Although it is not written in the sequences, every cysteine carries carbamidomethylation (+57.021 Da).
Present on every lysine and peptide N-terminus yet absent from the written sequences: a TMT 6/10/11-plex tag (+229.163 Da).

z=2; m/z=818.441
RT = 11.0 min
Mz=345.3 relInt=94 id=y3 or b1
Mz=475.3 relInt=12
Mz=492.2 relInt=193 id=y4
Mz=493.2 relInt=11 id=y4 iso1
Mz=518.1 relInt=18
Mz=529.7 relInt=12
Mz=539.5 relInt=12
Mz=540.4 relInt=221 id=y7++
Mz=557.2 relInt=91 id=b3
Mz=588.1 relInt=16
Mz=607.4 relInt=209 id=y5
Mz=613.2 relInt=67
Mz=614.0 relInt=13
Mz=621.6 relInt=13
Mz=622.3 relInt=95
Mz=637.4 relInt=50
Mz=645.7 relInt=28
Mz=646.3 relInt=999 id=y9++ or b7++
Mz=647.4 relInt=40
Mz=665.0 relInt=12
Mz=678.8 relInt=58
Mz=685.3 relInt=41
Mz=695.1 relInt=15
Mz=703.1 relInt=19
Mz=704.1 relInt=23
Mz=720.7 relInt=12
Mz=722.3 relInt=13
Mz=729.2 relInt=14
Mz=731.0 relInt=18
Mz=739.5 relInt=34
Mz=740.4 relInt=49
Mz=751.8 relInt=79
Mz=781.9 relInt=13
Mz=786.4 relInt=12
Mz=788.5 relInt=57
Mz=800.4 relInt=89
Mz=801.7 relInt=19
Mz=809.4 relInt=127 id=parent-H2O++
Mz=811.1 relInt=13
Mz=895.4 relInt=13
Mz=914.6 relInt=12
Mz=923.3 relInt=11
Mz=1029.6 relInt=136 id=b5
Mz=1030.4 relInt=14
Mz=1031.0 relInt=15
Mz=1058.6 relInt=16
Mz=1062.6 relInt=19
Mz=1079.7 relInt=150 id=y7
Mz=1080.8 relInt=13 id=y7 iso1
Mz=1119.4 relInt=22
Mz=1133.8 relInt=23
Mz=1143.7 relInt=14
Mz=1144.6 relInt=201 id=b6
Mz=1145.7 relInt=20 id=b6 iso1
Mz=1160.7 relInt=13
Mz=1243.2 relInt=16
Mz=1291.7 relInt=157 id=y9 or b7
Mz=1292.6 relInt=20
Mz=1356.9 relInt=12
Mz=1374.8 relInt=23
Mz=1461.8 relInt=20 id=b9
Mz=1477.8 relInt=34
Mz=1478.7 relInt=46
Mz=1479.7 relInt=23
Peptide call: DPDKDDFLGR
Certainty: firm
Other candidates: n/a
Elemental formula: C66[13C]8H116N16[15N]2O23
Calculated mass: 1634.8670 Da
Share of listed intensity explained: 67%
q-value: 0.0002
Protein match: Extended synaptotagmin-1 (ESYT1, Q9BSJ8)
Residues: 406-415
Order not shown by the fragments: D1-D3, K4-D5, F7-G9

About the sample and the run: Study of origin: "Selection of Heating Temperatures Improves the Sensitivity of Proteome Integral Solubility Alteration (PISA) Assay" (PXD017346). Source organism: Homo sapiens. Experimental condition: material: cell line lysate. Protease: trypsin. Instrument and fragmentation method: Orbitrap Fusion, CID. Fragment m/z values are accurate only to about 0.5.